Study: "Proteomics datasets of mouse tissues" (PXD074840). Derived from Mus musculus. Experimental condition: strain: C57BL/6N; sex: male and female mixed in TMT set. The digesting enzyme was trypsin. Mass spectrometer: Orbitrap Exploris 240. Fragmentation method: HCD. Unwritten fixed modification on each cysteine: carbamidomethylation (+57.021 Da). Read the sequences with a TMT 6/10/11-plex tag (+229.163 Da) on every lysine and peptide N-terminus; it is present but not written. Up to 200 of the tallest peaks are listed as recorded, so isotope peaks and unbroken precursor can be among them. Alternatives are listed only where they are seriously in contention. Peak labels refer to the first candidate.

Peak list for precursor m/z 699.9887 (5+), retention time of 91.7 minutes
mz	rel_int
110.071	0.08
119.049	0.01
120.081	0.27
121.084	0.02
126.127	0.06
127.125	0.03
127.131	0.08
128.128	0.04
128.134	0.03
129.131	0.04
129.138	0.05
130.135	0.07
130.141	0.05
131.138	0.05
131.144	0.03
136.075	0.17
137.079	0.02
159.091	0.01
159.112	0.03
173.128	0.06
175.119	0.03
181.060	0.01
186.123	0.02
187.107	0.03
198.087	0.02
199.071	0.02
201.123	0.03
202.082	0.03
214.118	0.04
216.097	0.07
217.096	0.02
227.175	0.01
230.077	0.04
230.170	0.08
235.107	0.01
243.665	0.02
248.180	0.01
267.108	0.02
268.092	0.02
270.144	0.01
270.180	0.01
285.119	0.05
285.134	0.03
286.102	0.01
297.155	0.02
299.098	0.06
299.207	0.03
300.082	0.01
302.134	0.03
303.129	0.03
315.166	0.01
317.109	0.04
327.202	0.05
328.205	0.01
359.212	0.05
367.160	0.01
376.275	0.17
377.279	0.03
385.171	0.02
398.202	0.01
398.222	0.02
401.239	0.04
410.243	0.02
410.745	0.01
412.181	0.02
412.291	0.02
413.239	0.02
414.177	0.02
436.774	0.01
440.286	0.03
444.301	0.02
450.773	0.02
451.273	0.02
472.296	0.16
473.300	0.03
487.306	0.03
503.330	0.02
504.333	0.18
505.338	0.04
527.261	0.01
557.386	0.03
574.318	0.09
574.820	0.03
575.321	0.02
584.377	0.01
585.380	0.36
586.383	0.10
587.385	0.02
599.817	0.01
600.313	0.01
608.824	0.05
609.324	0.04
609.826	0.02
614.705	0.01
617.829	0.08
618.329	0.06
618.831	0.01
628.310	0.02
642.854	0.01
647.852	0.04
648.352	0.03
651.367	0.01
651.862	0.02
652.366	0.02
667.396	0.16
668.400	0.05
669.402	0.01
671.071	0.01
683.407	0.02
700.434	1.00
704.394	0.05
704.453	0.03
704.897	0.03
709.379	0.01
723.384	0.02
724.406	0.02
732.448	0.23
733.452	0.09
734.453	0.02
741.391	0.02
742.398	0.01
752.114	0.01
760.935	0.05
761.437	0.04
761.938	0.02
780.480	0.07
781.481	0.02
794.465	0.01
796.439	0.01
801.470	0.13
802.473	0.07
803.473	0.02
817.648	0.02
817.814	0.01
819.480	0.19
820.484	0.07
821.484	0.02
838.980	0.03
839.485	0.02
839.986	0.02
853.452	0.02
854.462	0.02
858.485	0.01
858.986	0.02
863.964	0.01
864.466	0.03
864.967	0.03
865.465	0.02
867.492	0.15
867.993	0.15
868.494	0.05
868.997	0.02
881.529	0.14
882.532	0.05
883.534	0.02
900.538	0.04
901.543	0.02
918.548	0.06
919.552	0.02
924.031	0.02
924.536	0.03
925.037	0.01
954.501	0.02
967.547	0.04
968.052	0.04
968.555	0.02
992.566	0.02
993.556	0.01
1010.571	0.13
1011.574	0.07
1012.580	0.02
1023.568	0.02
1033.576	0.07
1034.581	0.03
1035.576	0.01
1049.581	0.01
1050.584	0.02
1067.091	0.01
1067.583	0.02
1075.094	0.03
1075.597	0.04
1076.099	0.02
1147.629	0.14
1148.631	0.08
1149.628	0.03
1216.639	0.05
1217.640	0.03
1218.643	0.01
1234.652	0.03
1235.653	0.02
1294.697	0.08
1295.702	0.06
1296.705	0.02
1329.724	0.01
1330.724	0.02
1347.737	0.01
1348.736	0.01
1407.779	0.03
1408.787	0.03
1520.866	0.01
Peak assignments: 110.071: imm. H | 120.081: imm. F | 121.084: imm. F M+1 | 126.127: reporter | 127.125: reporter | 127.131: reporter | 128.128: reporter | 128.134: reporter | 129.131: reporter | 129.138: reporter | 130.135: reporter | 130.141: reporter | 131.138: reporter | 131.144: reporter | 136.075: imm. Y | 137.079: imm. Y M+1 | 159.112: int. SV-CO | 173.128: int. SI-CO | 187.107: int. SV | 198.087: int. SQ-H2O | 201.123: int. SI | 202.082: int. NS | 214.118: int. GGV | 216.097: int. SQ | 217.096: int. FS-H2O | 227.175: int. LL | 230.077: int. DN | 230.170: cleaved tag | 235.107: int. FS | 267.108: int. HE | 270.180: int. GVI | 285.119: int. SQS-H2O | 285.134: int. FH | 297.155: int. NSI-H2O | 299.098: int. DNS-H2O | 302.134: int. SVD | 303.129: int. SQS | 315.166: int. NSI | 317.109: int. DNS | 327.202: int. IGGV | 328.205: int. IGGV M+1 | 359.212: b1 | 376.275: y1 | 377.279: y1 M+1 | 414.177: int. FHE | 444.301: a2 | 472.296: b2 | 473.300: b2 M+1 | 487.306: y2-NH3 | 504.333: y2 | 505.338: y2 M+1 | 527.261: int. LFHE | 557.386: a3 | 574.318: y7++ | 574.820: y7++ M+1 | 575.321: y7++ M+2 | 585.380: b3 | 586.383: b3 M+1 | 587.385: b3 M+2 | 647.852: y8++ | 648.352: y8++ M+1 | 667.396: y3 | 668.400: y3 M+1 | 669.402: y3 M+2 | 704.394: y9++ | 704.453: a4 | 704.897: y9++ M+1 | 732.448: b4 | 733.452: b4 M+1 | 734.453: b4 M+2 | 760.935: y10++ | 761.437: y10++ M+1 | 761.938: y10++ M+2 | 780.480: y4 | 781.481: y4 M+1 | 801.470: b5-H2O | 802.473: b5-H2O M+1 | 803.473: b5-H2O M+2 | 819.480: b5 | 820.484: b5 M+1 | 821.484: b5 M+2 | 838.980: y12++ | 839.485: y12++ M+1 | 839.986: y12++ M+2 | 858.485: y13-H2O++ | 858.986: y13-NH3++ | 867.492: y13++ | 867.993: y13++ M+1 | 868.494: y13++ M+2 | 868.997: y13++ M+3 | 881.529: y5 | 882.532: y5 M+1 | 883.534: y5 M+2 | 900.538: b6-H2O | 901.543: b6-H2O M+1 | 918.548: b6 | 919.552: b6 M+1 | 924.031: y14++ | 924.536: y14++ M+1 | 925.037: y14++ M+2 | 967.547: y15++ | 968.052: y15++ M+1 | 968.555: y15++ M+2 | 992.566: y6-H2O | 1010.571: y6 | 1011.574: y6 M+1 | 1012.580: y6 M+2 | 1033.576: b7 | 1034.581: b7 M+1 | 1035.576: b7 M+2 | 1075.094: y17++ | 1075.597: y17++ M+1 | 1076.099: y17++ M+2 | 1216.639: b9-H2O | 1217.640: b9-H2O M+1 | 1218.643: b9-H2O M+2 | 1234.652: b9 | 1235.653: b9 M+1 | 1294.697: y8 | 1295.702: y8 M+1 | 1296.705: y8 M+2 | 1329.724: b10-H2O | 1330.724: b10-H2O M+1 | 1347.737: b10 | 1348.736: b10 M+1 | 1407.779: y9 | 1408.787: y9 M+1 | 1520.866: y10
Match: ELLFSVDNSISQSIGGVILFHETLYQK - high, 99%
Precursor error: +0.1 ppm
Protein: Fructose-bisphosphate aldolase B (Aldob, Q91Y97)
Taxon: Mus musculus
Observed mass: 3494.907 Da
Order taken from the database: N8-S9, S11-Q12, G16-V17